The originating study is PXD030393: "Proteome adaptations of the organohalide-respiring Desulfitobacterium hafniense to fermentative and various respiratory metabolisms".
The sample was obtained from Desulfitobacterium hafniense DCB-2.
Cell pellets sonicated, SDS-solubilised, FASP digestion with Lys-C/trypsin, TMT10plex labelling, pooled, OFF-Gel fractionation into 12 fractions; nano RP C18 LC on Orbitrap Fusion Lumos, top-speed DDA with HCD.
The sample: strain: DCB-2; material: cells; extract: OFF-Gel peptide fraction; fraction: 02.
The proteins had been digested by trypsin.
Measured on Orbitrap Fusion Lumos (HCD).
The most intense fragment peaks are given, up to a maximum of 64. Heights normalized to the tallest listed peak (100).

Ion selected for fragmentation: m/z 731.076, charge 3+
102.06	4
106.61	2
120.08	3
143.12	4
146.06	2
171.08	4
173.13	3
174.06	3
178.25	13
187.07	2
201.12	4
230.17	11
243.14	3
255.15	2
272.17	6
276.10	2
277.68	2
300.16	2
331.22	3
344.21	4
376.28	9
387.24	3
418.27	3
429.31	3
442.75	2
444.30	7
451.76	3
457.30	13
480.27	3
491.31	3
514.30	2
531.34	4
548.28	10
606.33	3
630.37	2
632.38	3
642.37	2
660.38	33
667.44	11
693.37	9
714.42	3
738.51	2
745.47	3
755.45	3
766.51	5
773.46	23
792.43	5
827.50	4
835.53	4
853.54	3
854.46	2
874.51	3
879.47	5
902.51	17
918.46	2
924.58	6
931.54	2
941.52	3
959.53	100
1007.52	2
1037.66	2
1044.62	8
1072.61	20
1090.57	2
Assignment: [TMT6plex]-NIPLVSAIM[Oxidation]QSVSDDK[TMT6plex]
Match probability: 0.99
Monoisotopic mass: 2190.1972 Da; Backbone bonds with an ion: 14 of 15; Organism: Desulfitobacterium hafniense; Order not fixed by the main ion series: P3-L4
Assigned peaks:
- cleaved tag, 230.17
- b1, 344.21
- y1, 376.28
- a2, 429.31
- b2, 457.30
- y2, 491.31
- y3, 606.33
- b4, 667.44
- y4, 693.37
- a5, 738.51
- b5, 766.51
- y5, 792.43
- b6-H2O, 835.53
- b6, 853.54
- y6, 879.47
- b7, 924.58
- y7, 1007.52
- b8, 1037.66
- y8-CH4SO, 1090.57